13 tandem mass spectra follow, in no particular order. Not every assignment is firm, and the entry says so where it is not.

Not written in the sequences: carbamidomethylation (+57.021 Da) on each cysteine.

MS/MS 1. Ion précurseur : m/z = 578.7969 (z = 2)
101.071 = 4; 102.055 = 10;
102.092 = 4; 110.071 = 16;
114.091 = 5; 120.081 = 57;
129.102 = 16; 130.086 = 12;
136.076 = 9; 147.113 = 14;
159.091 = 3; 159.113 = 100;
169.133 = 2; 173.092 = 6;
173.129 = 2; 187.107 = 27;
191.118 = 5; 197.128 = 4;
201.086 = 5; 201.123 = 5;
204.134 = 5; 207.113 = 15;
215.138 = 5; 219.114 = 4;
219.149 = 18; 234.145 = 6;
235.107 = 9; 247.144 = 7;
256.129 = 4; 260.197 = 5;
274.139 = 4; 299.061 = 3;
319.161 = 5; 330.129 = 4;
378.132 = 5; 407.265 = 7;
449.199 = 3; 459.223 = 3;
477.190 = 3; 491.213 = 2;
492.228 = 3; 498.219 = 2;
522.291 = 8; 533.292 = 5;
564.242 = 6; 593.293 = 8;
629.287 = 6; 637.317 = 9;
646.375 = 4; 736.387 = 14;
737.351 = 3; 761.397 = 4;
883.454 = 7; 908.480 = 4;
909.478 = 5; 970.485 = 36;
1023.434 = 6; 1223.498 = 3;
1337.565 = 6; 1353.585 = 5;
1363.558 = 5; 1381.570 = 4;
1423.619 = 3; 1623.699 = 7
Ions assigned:
120.081  imm. F
129.102  y(1)-H2O
130.086  y(1)-NH3
147.113  y(1)
159.113  a(2)
187.107  b(2)
207.113  int. SF-CO
219.149  int. FV-CO
235.107  int. SF
247.144  int. FV
256.129  b(3)-H2O
260.197  y(2)
274.139  b(3)
319.161  y(5)^2+
330.129  int. VDD
378.132  int. DDF
407.265  y(3)
449.199  int. SFVD
491.213  int. DDFL
522.291  y(4)
637.317  y(5)
736.387  y(6)
883.454  y(7)
970.485  y(8)
Top candidate: SVSFVDDFLK - almost certain, 99%
Modifications: none | Monoisotopic mass: 1155.5812 Da | Explained intensity: 67% | Source protein: Serpin H1 (serpinh1a, A8WFU6) | Protein positions: 124-133 | Specificity: one end was not made by the enzyme

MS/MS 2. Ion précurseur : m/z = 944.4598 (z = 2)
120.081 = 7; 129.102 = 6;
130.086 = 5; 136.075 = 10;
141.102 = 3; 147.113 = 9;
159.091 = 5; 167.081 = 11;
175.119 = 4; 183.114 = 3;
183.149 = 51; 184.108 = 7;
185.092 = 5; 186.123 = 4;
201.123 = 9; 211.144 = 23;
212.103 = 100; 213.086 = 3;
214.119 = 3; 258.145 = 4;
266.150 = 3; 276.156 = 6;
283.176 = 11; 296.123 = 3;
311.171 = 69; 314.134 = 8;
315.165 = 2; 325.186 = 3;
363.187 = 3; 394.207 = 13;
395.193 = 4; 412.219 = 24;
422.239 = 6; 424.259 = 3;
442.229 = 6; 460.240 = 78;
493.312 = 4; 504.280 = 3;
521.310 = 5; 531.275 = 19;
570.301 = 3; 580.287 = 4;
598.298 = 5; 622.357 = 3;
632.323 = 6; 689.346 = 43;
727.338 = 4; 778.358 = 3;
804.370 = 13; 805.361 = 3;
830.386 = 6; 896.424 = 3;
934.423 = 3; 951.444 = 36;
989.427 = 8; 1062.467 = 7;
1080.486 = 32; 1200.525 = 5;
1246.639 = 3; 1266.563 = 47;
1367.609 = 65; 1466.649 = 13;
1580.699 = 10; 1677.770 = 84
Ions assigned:
120.081  imm. F
129.102  y(1)-H2O
130.086  y(1)-NH3
147.113  y(1)
159.091  imm. W
167.081  int. PS-H2O
183.114  int. VT-H2O
183.149  a(2)
184.108  int. PN-CO
185.092  int. PS
186.123  int. NV-CO
201.123  int. VT
211.144  b(2)
212.103  int. PN
214.119  int. NV
258.145  y(2)-H2O
276.156  y(2)
296.123  int. PSE-H2O
311.171  int. PNV
314.134  int. PSE
315.165  int. NVT
325.186  int. LPN
363.187  y(3)
412.219  int. PNVT
422.239  b(4)
442.229  y(4)-H2O
460.240  y(4)
493.312  a(5)
504.280  b(5)-NH3
521.310  b(5)
531.275  y(5)
598.298  int. PNVTW
622.357  b(6)
632.323  y(6)
689.346  y(7)
727.338  int. PNVTWE
804.370  y(8)
830.386  y(15)-H2O^2+
934.423  y(9)-NH3
951.444  y(9)
1062.467  y(10)-H2O
1080.486  y(10)
1266.563  y(11)
1367.609  y(12)
1677.770  y(15)
Top candidate: PLPNVTWEFDGTAPSEK - almost certain, 98%
Modifications: none | Monoisotopic mass: 1886.9050 Da | Explained intensity: 89% | Source protein: Titin isoform X1 (ttn.1, A0AC58GHJ4) | Protein positions: 10117-10133

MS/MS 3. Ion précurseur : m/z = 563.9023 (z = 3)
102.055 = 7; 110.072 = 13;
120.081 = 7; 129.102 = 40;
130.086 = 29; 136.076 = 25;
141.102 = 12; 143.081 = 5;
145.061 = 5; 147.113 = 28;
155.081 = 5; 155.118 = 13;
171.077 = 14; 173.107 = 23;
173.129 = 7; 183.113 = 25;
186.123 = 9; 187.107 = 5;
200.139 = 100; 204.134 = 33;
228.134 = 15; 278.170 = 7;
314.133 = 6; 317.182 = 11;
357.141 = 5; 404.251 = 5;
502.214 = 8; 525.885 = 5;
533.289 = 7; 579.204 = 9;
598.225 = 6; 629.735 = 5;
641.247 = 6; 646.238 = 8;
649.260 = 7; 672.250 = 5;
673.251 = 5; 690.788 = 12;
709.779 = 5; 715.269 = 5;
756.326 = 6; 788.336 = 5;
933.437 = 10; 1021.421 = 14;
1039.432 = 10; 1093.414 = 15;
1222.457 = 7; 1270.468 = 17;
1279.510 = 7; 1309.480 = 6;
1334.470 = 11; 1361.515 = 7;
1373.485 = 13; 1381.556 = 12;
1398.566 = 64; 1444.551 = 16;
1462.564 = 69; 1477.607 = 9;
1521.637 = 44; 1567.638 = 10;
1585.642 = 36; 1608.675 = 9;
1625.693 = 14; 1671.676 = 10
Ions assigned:
102.055  imm. E
129.102  y(1)-H2O
130.086  y(1)-NH3
147.113  y(1)
186.123  y(2)-H2O
187.107  y(2)-NH3
200.139  a(2)
204.134  y(2)
228.134  b(2)
404.251  y(4)
525.885  y(14)^3+
533.289  y(5)
756.326  y(14)-CH4SO^2+
788.336  y(14)^2+
1039.432  y(10)-CH4SO
1093.414  b(10)-CH4SO
1222.457  b(11)-CH4SO
1309.480  b(12)-CH4SO
1361.515  y(12)
1373.485  b(12)
1398.566  y(13)-CH4SO
1444.551  y(13)-H2O
1462.564  y(13)
Top candidate: NLTEEM[+15.9949]AAQDESIGK + a calcium ion in place of two protons (+37.947 Da) (site open) - highly likely, 90%

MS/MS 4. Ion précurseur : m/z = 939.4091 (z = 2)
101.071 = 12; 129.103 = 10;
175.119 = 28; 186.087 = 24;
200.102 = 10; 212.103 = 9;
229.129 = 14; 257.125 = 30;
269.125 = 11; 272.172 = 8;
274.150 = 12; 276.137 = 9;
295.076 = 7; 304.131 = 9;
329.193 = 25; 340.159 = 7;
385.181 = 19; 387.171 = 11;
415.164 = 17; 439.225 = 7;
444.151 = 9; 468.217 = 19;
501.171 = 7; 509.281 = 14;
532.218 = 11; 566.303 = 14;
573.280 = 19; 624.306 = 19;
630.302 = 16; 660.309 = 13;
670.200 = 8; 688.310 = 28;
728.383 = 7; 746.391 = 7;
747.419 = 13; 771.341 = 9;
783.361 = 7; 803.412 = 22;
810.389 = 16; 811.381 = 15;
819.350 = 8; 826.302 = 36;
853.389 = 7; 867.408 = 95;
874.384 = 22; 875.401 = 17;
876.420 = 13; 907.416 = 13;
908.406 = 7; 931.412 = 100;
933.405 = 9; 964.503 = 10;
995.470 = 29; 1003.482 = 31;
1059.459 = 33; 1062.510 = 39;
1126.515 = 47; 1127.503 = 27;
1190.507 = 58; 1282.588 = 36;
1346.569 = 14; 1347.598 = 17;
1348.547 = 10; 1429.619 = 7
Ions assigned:
101.071  a(2)
175.119  y(1)
186.087  b(3)
229.129  a(4)
257.125  b(4)
272.172  y(2)
304.131  int. M[+15.9949]GV
329.193  y(3)
385.181  b(5)
468.217  b(6)-CH4SO
509.281  y(5)-CH4SO
532.218  b(6)
566.303  y(6)-CH4SO
573.280  y(5)
624.306  b(8)-CH4SO
630.302  y(6)
660.309  a(8)
688.310  b(8)
810.389  y(8)-CH4SO
819.350  b(9)
867.408  y(9)-CH4SO
874.384  y(8)
931.412  y(9)
995.470  y(10)-CH4SO
1059.459  y(10)
1126.515  y(11)-CH4SO
1190.507  y(11)
Top candidate: AGGAQM[+15.9949]GVMQGPM[+15.9949]GPM[+15.9949]GPR - less likely, 35%; else AGGAQM[+15.9949]GVMQGPM[+15.9949]GP[+15.9949]MGPR - less likely, 15%; else AGGAQM[+15.9949]GVMQGP[+15.9949]MGPM[+15.9949]GPR - less likely, 15%; else AGGAQM[+15.9949]GVMQGP[+15.9949]MGP[+15.9949]MGPR - less likely, 5%; else something else - less likely, 30%

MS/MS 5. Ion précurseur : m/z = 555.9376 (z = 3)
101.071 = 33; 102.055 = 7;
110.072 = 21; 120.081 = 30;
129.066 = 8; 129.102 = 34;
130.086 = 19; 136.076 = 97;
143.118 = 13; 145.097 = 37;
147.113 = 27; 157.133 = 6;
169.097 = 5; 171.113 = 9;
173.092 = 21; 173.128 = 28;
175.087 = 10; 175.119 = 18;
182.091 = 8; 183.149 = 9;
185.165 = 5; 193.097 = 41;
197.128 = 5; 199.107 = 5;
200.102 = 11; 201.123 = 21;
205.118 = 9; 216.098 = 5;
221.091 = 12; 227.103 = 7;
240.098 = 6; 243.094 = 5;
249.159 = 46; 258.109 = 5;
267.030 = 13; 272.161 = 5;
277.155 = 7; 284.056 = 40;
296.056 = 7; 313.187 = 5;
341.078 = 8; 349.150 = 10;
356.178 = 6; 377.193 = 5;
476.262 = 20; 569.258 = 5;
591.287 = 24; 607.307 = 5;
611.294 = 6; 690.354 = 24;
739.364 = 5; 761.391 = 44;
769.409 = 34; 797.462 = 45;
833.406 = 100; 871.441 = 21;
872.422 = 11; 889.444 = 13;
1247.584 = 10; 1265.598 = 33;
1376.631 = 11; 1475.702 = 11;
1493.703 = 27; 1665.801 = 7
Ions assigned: none
Top candidate: none found

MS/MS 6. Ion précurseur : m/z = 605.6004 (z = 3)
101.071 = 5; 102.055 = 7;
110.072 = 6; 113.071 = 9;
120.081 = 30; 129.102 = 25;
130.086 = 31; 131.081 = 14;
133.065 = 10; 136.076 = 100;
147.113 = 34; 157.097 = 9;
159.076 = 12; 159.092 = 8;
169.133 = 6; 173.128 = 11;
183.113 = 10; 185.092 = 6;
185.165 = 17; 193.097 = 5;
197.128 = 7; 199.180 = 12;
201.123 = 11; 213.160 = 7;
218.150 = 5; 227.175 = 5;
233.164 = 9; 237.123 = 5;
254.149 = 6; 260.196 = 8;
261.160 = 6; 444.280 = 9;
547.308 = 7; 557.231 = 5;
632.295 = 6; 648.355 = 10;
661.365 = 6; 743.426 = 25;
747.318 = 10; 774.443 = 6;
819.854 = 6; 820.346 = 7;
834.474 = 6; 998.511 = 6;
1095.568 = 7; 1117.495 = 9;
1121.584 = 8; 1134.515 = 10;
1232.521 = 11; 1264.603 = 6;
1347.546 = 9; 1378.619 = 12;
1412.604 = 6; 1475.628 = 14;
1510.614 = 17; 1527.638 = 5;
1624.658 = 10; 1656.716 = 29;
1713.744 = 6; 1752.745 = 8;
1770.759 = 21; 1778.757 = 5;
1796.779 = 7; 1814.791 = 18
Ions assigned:
120.081  imm. F
129.102  y(1)-H2O
130.086  y(1)-NH3
131.081  a(2)
136.076  imm. Y
147.113  y(1)
159.076  b(2)
632.295  y(10)^2+
747.318  y(12)^2+
819.854  y(13)-H2O^2+
820.346  y(13)-NH3^2+
834.474  y(7)
1378.619  y(11)
1475.628  y(12)-H2O
1656.716  y(13)
Top candidate: GTYDDYVEGLRVFDK + a calcium ion in place of two protons (+37.947 Da) (site open) - about even, 40%; else something else - about even, 60%

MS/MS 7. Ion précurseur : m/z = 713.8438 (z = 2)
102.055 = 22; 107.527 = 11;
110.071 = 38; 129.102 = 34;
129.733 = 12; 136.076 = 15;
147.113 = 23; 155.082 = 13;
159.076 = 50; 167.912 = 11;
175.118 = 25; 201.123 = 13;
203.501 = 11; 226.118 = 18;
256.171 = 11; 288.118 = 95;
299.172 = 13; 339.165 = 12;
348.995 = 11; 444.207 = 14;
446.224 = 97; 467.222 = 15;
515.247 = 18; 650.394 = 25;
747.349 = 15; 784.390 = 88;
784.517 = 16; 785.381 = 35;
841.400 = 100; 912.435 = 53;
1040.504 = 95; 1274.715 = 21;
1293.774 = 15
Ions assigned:
102.055  imm. E
129.102  y(1)-H2O
147.113  y(1)
155.082  int. GP
159.076  b(2)
226.118  int. AGP
288.118  b(3)
299.172  int. VGAA
339.165  int. AGPP[+15.9949]
444.207  b(5)
446.224  y(4)
515.247  b(6)
784.390  y(8)
841.400  y(9)
912.435  y(10)
1040.504  y(12)
Top candidate: TGEVGAAGPP[+15.9949]GAP[+15.9949]GEK - more likely than not, 70%; else something else - less likely, 30%

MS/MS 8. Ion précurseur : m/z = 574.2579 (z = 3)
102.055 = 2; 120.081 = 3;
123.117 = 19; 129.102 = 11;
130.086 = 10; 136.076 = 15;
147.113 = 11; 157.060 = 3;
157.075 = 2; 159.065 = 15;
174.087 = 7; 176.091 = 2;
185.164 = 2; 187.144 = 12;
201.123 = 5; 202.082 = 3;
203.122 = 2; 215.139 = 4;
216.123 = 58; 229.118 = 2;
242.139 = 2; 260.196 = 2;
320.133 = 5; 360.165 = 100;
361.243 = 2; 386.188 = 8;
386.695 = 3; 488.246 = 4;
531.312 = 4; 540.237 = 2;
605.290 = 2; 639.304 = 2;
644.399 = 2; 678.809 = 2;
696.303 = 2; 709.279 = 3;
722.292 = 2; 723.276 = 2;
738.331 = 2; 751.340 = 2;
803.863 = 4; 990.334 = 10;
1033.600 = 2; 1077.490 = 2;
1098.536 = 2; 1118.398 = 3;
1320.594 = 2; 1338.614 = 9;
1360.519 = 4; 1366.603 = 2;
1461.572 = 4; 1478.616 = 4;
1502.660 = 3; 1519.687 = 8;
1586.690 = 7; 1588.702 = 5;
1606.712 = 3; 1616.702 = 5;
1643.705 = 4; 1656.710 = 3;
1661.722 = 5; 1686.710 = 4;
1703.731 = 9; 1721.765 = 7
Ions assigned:
102.055  imm. E
129.102  y(1)-H2O
130.086  y(1)-NH3
136.076  imm. Y
147.113  y(1)
174.087  a(2)
202.082  b(2)
260.196  y(2)
361.243  y(3)
678.809  y(11)^2+
751.340  y(12)-H2O^2+
803.863  y(13)^2+
990.334  b(8)
1118.398  b(9)
1338.614  y(11)-H2O
1360.519  b(11)
1461.572  b(12)
1502.660  y(12)-NH3
1519.687  y(12)
1588.702  y(13)-H2O
1606.712  y(13)
Top candidate: NSYEETLDQLETLK and a calcium ion in place of two protons (+37.947 Da), position not fixed by the fragments - highly likely, 90%

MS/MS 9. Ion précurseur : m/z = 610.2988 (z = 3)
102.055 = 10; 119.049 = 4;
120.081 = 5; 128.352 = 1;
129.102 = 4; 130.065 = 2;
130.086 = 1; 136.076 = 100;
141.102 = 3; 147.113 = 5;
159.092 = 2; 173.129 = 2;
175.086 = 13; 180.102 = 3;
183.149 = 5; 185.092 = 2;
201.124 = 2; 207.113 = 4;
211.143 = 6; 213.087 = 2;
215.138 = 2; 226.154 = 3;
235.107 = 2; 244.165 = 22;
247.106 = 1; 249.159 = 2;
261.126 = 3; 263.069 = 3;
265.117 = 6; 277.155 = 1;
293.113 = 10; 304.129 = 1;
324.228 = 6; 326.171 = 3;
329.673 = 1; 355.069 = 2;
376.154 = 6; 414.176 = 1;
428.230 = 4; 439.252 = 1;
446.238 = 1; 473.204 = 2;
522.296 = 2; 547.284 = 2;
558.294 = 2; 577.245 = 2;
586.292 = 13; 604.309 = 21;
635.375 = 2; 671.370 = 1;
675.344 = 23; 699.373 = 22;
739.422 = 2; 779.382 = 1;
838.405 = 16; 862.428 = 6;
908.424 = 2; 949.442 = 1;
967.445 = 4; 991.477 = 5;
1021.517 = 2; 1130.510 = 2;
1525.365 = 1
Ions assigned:
102.055  imm. E
129.102  y(1)-H2O
130.086  y(1)-NH3
136.076  imm. Y
147.113  y(1)
159.092  imm. W
183.149  int. PL-CO
185.092  int. DP-CO
207.113  int. YA-CO
211.143  int. PL
213.087  int. DP
226.154  y(2)-H2O
235.107  int. YA
244.165  y(2)
249.159  int. LY-CO
261.126  b(2)
263.069  int. M[+15.9949]D
265.117  int. YE-CO
277.155  int. LY
293.113  int. YE
304.129  int. TW[+15.9949]
324.228  int. PLL
326.171  int. DPL
376.154  b(3)
428.230  y(3)-H2O
439.252  int. DPLL
446.238  y(3)
473.204  b(4)
547.284  y(4)
558.294  a(5)
586.292  b(5)
604.309  y(5)
635.375  b(6)-CH4SO
675.344  y(6)
699.373  b(6)
838.405  y(7)
862.428  b(7)
949.442  y(8)-H2O
967.445  y(8)
991.477  b(8)
1130.510  y(9)
Top candidate: LM[+15.9949]DPLLYEYAGTW[+15.9949]PK - more likely than not, 75%; else something else - less likely, 25%

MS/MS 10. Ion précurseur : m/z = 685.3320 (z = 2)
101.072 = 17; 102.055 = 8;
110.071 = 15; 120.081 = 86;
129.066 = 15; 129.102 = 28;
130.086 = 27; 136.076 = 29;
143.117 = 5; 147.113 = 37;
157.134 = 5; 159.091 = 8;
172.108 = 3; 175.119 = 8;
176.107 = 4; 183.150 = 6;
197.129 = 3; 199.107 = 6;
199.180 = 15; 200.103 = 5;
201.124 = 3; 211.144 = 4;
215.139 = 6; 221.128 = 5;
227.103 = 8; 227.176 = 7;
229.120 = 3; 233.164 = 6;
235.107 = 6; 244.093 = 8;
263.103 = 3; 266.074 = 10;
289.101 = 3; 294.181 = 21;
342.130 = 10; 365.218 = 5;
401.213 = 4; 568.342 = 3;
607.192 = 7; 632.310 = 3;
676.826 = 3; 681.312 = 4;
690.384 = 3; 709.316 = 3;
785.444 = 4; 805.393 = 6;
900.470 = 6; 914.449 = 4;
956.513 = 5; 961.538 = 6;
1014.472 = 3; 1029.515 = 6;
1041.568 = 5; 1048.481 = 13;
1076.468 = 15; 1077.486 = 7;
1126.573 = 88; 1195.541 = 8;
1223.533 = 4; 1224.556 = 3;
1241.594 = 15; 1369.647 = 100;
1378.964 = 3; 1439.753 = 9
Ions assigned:
101.072  a(2)
102.055  imm. E
120.081  imm. F
129.066  b(2)
129.102  y(1)-H2O
130.086  y(1)-NH3
147.113  y(1)
199.107  int. PE-CO
227.103  int. PE
244.093  b(3)
294.181  y(2)
342.130  int. DPE
365.218  y(3)
607.192  b(6)
676.826  parent-NH3^2+
900.470  y(8)
1029.515  y(9)
1048.481  a(11)
1076.468  b(11)
1126.573  y(10)
1223.533  b(12)
1224.556  y(11)-NH3
1241.594  y(11)
1369.647  parent
Top candidate: GADPEDVIVSAFK plus a sodium ion in place of a proton (+21.982 Da), site not determined - highly likely, 90%

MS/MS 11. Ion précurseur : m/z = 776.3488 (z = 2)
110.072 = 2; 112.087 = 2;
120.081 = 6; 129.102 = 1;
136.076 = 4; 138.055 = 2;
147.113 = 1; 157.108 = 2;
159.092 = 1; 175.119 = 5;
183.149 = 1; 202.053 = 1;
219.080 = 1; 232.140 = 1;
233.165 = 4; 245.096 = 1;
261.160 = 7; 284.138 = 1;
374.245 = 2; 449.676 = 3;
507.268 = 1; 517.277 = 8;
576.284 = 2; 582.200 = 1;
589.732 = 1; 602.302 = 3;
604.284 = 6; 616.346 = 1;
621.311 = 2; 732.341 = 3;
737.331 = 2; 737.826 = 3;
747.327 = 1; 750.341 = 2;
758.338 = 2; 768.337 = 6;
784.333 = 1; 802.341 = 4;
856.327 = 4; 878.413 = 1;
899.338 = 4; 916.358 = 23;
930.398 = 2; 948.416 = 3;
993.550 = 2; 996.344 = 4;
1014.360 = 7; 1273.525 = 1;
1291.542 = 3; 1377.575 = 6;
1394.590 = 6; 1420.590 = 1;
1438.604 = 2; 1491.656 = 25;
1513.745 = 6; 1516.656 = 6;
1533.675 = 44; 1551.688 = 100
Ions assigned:
112.087  imm. R-NH3
120.081  imm. F
157.108  y(1)-H2O
175.119  y(1)
232.140  y(2)
233.165  a(2)
261.160  b(2)
374.245  b(3)
507.268  y(4)
589.732  y(9)^2+
604.284  y(5)-NH3
621.311  y(5)
732.341  y(6)-H2O
784.333  b(6)-H2O
802.341  b(6)
878.413  y(7)
1014.360  y(8)-NH3
1273.525  y(10)-H2O
1291.542  y(10)
1377.575  b(11)
1420.590  y(11)-H2O
1438.604  y(11)
1551.688  parent
Top candidate: IFLFDQENFQGR with a calcium ion in place of two protons (+37.947 Da) (unlocalised) - highly likely, 90%
Source protein: Beta-crystallin B1 (crybb1, Q6DGZ8) | Protein positions: 43-54

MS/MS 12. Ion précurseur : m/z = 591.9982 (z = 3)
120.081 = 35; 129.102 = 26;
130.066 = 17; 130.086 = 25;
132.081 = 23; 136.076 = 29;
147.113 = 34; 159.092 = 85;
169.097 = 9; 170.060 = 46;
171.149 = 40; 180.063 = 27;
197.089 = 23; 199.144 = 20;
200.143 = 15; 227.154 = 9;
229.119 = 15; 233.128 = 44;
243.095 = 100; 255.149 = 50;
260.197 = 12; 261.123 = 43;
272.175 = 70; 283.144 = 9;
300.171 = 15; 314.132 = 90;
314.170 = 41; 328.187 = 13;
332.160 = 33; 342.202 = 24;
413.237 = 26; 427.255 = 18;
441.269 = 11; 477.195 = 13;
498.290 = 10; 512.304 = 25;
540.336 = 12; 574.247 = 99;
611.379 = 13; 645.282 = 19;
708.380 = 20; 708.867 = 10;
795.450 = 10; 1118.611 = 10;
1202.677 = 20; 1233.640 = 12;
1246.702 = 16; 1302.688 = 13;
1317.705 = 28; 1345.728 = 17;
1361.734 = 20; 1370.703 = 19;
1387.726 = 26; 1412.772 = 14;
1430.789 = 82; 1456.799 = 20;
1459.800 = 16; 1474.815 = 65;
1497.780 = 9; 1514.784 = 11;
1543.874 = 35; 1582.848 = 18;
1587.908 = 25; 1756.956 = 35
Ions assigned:
129.102  y(1)-H2O
130.086  y(1)-NH3
147.113  y(1)
159.092  imm. W
260.197  y(2)
272.175  a(2)
300.171  b(2)
1361.734  y(13)
1456.799  y(14)-H2O
1474.815  y(14)
1514.784  b(14)
1587.908  y(15)
Top candidate: WLLDTLPAVATPVVLK and a calcium ion in place of two protons (+37.947 Da), position not fixed by the fragments - less likely, 35%; else something else - more likely than not, 65%

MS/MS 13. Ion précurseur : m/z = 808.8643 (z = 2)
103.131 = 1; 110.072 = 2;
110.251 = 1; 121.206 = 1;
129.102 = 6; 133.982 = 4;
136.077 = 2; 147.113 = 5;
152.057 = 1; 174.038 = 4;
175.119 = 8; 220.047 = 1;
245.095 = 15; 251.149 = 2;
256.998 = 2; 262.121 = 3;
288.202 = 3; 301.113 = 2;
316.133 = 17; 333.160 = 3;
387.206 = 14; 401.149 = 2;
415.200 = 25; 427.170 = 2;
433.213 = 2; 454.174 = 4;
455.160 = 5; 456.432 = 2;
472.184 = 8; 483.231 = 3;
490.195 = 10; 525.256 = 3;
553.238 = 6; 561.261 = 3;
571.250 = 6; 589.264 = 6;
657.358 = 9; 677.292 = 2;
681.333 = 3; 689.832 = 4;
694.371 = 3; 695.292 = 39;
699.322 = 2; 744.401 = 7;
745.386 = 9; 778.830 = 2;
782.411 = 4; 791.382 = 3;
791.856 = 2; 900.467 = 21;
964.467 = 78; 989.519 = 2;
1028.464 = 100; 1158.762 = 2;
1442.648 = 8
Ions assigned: none
Top candidate: no confident match

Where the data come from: The biological source of the sample is Danio rerio. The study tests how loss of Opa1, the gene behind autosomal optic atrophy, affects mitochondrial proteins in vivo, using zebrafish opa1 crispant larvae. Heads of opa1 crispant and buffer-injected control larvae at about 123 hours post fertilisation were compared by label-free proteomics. 25 larval heads lysed in LYSE buffer with beads and sonication; iST kit (PreOmics) digestion; C18 nano-LC (Ultimate 3000 RSLCnano) on Q Exactive, HCD; MaxQuant label-free quantification. Proteins were proteolysed with trypsin. Instrument for these spectra: Q Exactive. Peaks come from MaxQuant's processed lists, in which most multiply charged fragments are given as 1+.